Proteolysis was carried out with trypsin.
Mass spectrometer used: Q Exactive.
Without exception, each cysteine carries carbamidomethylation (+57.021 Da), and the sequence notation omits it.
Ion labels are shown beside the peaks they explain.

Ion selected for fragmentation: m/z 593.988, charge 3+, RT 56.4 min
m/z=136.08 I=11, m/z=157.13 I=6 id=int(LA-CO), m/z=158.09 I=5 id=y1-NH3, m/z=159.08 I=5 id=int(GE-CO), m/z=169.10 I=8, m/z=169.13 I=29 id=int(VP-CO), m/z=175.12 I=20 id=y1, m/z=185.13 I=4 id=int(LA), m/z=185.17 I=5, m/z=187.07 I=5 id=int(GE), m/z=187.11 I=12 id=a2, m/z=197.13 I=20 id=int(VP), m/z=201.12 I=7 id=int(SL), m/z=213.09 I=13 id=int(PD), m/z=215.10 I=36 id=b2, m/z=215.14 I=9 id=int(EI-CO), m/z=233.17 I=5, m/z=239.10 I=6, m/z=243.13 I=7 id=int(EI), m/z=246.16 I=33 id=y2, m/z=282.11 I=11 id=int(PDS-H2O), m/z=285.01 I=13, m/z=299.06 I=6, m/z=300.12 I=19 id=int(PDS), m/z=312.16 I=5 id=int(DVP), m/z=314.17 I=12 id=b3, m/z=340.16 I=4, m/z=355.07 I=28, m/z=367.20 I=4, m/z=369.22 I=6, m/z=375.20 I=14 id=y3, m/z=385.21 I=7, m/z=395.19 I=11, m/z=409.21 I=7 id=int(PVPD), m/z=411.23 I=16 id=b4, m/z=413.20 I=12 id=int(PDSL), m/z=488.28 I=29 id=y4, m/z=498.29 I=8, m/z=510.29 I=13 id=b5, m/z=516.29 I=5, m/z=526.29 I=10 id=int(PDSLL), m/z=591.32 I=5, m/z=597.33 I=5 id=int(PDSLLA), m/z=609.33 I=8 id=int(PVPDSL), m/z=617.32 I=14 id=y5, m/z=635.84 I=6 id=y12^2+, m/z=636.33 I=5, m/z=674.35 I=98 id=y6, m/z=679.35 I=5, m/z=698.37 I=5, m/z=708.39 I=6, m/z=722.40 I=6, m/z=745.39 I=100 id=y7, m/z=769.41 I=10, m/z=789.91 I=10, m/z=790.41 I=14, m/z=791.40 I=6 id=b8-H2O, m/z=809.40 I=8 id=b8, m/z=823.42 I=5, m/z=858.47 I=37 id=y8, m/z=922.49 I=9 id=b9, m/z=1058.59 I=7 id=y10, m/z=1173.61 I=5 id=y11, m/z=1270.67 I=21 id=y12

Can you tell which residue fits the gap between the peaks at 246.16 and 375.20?
Measured gap 129.04 versus residue mass 129.04: a match to glutamate (E).

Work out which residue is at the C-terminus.
The residue is arginine (R).

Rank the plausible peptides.
VDVPVPDSLLAGEIEAR
Confidence: 99%